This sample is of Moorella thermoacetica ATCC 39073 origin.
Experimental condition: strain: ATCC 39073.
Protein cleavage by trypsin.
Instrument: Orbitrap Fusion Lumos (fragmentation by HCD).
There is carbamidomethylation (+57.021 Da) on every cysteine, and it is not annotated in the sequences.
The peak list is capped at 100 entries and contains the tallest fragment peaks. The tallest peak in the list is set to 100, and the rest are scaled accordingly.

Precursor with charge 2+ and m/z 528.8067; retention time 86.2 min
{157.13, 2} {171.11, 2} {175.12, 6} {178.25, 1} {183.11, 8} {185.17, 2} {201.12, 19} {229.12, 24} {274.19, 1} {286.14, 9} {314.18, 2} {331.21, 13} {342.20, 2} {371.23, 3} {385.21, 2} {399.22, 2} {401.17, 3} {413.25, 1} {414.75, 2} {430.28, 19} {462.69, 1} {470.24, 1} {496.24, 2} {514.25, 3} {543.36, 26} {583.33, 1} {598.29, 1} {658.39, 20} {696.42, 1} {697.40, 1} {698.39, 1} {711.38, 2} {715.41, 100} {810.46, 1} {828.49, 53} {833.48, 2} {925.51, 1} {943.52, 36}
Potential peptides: {"LDIGDIVGVR": 0.99}
Modified residues: none
Theoretical neutral mass: 1055.5975 Da
Mass error: +1.3 ppm
Bond coverage: 9 of 9
Explained peaks: internal IG at 171.11; y1 at 175.12; a2 at 201.12; b2 at 229.12; y2 at 274.19; internal DIG at 286.14; y3-NH3 at 314.18; y3 at 331.21; b3 at 342.20; a4 at 371.23; internal GDIV at 385.21; b4 at 399.22; internal DIGD at 401.17; y4-NH3 at 413.25; y8++ at 414.75; y4 at 430.28; b5-H2O at 496.24; b5 at 514.25; y5 at 543.36; y6 at 658.39; y7-H2O at 697.40; y7-NH3 at 698.39; y7 at 715.41; y8 at 828.49; y9-H2O at 925.51; y9 at 943.52